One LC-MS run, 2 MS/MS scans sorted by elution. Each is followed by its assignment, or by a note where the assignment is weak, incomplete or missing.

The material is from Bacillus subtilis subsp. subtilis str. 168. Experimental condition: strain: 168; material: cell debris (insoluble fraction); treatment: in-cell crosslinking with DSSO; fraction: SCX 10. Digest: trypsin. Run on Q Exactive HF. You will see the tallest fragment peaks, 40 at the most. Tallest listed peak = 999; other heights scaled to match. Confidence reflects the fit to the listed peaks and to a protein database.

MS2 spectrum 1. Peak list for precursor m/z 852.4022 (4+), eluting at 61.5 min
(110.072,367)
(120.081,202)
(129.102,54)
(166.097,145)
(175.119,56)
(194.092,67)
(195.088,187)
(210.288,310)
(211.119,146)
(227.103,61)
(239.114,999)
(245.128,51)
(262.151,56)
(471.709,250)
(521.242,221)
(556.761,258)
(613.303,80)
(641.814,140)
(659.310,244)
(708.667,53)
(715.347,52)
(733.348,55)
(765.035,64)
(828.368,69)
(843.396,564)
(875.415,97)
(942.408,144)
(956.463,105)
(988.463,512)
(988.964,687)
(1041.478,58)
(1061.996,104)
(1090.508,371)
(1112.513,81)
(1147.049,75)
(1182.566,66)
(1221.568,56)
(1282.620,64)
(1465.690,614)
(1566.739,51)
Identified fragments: 175.119: y1; 262.151: y2; 875.415: y16++; 988.463: y18++; 659.310: y18+++; 1061.996: y19++; 1090.508: y20++; 1147.049: y21++; 765.035: y21+++; 1182.566: y22++; 828.368: b8; 942.408: b9; 471.709: b9++; 1041.478: b10; 521.242: b10++; 1112.513: b11; 556.761: b11++; 613.303: b12++; 1282.620: b13; 641.814: b13++; 715.347: b14++; 956.463: y18-CH4SO++; 227.103: int. PE; 245.128: int. FP; 110.072: immonium H; 120.081: immonium F; 988.964: y18++ M+1
Proposed sequence: NMHSTSVANVALGFPEGSVQM[Oxidation]EHEGTGFVISR as its M+2 isotope, probability 90%
Monoisotopic mass: 3403.5925 Da; From protein: Coproporphyrinogen III oxidase (cgoX, P32397); Position in protein: 305-336

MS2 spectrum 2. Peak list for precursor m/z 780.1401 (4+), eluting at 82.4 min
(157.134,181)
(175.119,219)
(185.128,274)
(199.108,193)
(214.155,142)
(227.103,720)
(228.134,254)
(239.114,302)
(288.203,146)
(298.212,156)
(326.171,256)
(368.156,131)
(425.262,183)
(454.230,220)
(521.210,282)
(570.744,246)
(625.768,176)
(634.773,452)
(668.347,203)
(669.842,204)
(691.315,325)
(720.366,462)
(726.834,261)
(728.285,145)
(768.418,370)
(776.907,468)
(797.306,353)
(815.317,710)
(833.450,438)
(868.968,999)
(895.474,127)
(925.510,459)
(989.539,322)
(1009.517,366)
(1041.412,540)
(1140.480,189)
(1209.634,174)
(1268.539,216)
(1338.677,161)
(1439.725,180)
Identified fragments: no assignments
Proposed sequence: unassigned